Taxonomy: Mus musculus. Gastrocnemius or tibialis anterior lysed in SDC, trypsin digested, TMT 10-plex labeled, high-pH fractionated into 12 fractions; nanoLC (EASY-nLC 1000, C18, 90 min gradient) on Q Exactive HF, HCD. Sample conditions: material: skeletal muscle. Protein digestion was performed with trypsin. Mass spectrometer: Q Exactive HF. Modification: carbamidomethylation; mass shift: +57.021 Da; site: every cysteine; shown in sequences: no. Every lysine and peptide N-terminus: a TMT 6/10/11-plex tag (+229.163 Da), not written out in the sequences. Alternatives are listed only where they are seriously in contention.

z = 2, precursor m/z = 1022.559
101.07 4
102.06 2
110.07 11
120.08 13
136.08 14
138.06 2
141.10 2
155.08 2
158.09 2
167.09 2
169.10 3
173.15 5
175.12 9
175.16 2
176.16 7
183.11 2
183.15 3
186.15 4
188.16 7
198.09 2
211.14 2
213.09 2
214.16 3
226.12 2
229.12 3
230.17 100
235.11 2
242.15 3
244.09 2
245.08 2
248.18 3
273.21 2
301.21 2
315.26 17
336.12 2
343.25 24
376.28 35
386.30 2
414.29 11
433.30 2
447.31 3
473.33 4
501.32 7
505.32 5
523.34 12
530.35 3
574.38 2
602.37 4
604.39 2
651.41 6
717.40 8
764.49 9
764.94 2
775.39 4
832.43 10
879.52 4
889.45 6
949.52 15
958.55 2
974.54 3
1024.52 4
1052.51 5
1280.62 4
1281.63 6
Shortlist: {"LASTDDGYIDLQFK": "99%"}
Chemical formula: C87[13C]8H148N18[15N]2O29 | Calculated monoisotopic mass: 2043.0930 Da | Intensity explained: 72% | Protein: Transmembrane protein 230 (Tmem230, Q8CIB6) | Stretches of unproven order: none
Labelled peaks: 230.17 -> whole tag, 376.28 -> y1, 343.25 -> b1, 315.26 -> a1, 136.08 -> Y immonium, 120.08 -> F immonium, 523.34 -> y2, 414.29 -> b2, 832.43 -> b6, 764.49 -> y4, 717.40 -> b5, 501.32 -> b3, 889.45 -> b7, 651.41 -> y3, 1281.63 -> b10 M+1, 1052.51 -> b8, 1024.52 -> a8, 1280.62 -> b10, 602.37 -> b4, 101.07 -> Q immonium, 879.52 -> y5, 473.33 -> a3, 229.12 -> internal-ID, 214.16 -> internal-LQ-CO, 242.15 -> internal-LQ, 386.30 -> a2, 574.38 -> a4, 336.12 -> internal-DGY